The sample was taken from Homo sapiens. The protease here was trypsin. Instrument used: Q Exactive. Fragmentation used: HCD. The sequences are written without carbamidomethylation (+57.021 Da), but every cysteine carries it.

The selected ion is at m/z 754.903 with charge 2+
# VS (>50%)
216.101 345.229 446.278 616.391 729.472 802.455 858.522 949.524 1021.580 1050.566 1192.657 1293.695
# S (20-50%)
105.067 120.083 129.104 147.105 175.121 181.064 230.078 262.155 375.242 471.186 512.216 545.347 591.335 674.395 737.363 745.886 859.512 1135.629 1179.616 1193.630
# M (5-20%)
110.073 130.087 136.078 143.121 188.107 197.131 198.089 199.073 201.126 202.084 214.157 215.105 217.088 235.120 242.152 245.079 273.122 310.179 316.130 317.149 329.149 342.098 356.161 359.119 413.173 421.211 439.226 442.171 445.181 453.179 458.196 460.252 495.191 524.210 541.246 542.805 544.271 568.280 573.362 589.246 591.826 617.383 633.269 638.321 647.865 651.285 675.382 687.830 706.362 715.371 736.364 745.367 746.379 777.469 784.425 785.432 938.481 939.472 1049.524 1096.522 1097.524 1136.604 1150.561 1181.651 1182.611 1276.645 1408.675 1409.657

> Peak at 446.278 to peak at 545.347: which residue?
For a gap of 99.069, the match is valine (V), with residue mass 99.068.

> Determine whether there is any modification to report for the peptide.
Nope.

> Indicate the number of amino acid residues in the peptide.
A total of 14 residues.

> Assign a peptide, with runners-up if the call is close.
SQTGNYELAVALSR
Confidence: very strong

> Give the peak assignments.
y1	175.121
y2	262.155
y3	375.242
y4	446.278
y5	545.347
y6	616.391
y7	729.472
y8	858.522
y9	1021.580
y10	1135.629
y11	1192.657
y12	1293.695
b2	216.101
b3	317.149
b6	651.285
b2-H2O	198.089
b2-NH3	199.073
b4-H2O	356.161
b5-NH3	471.186
b6-H2O	633.269
a2	188.107
precursor-NH3 2+	746.379
internal AVA	242.152
internal TGN	273.122
imm(Y)	136.078

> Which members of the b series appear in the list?
b2, b3 and b6.

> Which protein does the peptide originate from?
Dolichyl-diphosphooligosaccharide--protein glycosyltransferase 48 kDa subunit (DDOST, P39656), residues 284 to 297.